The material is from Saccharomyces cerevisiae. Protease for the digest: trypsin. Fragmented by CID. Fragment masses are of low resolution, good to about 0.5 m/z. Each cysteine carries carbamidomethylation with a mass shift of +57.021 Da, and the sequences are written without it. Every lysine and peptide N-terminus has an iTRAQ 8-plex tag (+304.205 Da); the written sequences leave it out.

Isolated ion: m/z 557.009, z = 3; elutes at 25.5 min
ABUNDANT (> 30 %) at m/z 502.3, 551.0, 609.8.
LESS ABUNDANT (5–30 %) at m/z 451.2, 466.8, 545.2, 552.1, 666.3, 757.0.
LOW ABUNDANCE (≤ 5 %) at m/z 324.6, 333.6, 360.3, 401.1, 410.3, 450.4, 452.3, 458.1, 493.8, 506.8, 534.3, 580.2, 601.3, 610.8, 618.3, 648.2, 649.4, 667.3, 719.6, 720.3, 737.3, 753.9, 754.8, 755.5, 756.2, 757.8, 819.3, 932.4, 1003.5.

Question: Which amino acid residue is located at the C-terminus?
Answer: The residue is lysine (K).

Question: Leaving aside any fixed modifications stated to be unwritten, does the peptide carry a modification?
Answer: No modification to report.

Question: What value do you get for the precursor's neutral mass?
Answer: Take the m/z, subtract 1.00728, multiply what remains by 3, and you get 1668.005 Da.

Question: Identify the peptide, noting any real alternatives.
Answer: SILSNLANTK
Chance of being right: 99%

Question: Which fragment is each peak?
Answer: prec-H2O+++ at 551.0 | b7++ at 502.3 | b9++ at 609.8 | b6++ at 466.8 | y1 at 451.2 | y3 at 666.3 | y3-H2O at 648.2 | b5 at 819.3 | b3 at 618.3 | y4 at 737.3 | y1 isotope at 452.3 | y3 isotope at 667.3 | b7 at 1003.5